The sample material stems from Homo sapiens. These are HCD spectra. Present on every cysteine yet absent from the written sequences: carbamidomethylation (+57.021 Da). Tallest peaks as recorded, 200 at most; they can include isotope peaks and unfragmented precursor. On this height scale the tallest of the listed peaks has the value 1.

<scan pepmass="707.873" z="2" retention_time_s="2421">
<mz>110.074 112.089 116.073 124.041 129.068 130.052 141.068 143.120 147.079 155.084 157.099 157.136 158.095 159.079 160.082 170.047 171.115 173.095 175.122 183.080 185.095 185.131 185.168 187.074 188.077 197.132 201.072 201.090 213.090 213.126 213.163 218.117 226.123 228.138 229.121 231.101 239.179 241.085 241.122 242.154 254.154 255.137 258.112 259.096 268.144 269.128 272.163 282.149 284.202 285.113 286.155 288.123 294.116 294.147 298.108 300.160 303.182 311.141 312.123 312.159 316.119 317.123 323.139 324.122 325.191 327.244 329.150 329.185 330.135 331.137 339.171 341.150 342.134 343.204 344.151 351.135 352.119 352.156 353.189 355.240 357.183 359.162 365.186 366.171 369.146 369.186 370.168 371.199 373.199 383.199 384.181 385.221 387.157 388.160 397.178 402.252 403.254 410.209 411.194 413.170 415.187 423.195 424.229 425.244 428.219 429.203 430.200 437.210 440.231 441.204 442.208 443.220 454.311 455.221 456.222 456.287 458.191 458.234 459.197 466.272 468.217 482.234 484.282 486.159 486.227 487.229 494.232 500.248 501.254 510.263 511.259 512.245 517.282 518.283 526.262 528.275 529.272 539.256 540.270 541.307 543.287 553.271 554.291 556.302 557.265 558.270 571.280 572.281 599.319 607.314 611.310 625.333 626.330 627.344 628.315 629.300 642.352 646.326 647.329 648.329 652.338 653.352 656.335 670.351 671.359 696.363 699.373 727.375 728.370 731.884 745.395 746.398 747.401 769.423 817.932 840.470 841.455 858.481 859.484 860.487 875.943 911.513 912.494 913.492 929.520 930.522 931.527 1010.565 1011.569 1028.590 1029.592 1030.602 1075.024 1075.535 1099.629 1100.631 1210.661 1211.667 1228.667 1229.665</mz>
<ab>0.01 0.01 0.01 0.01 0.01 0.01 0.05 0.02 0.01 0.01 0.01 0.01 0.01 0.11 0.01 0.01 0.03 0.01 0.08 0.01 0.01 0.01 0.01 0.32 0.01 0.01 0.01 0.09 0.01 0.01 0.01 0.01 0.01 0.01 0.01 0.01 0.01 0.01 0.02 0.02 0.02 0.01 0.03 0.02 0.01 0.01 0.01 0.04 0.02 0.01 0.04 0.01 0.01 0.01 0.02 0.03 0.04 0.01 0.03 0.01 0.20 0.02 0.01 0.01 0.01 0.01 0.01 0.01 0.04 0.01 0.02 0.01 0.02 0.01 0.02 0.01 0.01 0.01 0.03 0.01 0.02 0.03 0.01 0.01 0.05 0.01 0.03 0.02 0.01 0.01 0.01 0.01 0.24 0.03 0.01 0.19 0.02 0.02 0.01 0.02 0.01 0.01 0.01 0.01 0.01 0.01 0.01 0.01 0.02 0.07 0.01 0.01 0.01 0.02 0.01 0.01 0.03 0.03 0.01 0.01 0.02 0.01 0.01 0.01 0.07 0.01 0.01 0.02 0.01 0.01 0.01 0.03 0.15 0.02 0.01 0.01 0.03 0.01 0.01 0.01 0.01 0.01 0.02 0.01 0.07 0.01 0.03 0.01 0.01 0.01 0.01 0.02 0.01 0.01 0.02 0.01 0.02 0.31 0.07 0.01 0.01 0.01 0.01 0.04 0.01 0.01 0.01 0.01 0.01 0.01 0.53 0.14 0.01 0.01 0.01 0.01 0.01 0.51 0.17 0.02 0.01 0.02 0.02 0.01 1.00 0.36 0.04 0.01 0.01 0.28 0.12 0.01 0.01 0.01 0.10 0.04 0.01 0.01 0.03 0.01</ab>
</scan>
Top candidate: GEEAVALVEELQK [very high, 98%]
Mods: none; Theoretical neutral mass: 1413.7351 Da; Organism: Homo sapiens; Observed mass: 1413.731 Da; Order not shown by the fragments: G1-E2, E9-K13
Fragment matches: b2+ = 187.074; b4+ = 387.157; b3+ = 316.119; a2+ = 159.079; y10+ = 1099.629; internal EA = 201.090; b5+ = 486.227; b6+ = 557.265; b4-H2O+ = 369.146; y10+ 13C = 1100.631; b7+ = 670.351; internal EAV-H2O = 282.149; internal EEA = 330.135; internal EEA-H2O = 312.123; internal EAV = 300.160; internal ELQ-H2O = 353.189; a5+ = 458.234; a4+ = 359.162; internal AV = 171.115; a6+ = 529.272; b4+ 13C = 388.160; internal EE = 259.096; internal LQ = 242.154; b3+ 13C = 317.123; b5-H2O+ = 468.217; b3-H2O+ = 298.108; internal ELQ = 371.199; y8-H2O+ = 911.513; internal VAL = 284.202; internal AV-CO = 143.120; a7+ = 642.352; internal AL = 185.131; b7-H2O+ = 652.338; internal EA-H2O = 183.080; b7+ 13C = 671.359; internal EA-CO = 173.095; b6+ 13C = 558.270; b6-H2O+ = 539.256; internal EE-H2O = 241.085; b2+ 13C = 188.077; internal AVAL = 355.240; b8+ = 769.423; internal EEAV = 429.203; a3+ = 288.123; internal LV = 213.163; b5+ 13C = 487.229; internal VE = 229.121; internal EEA 13C = 331.137; internal AL-CO = 157.136; p-NH3++ = 699.373; a2+ 13C = 160.082; internal LV-CO = 185.168; internal EE-CO = 231.101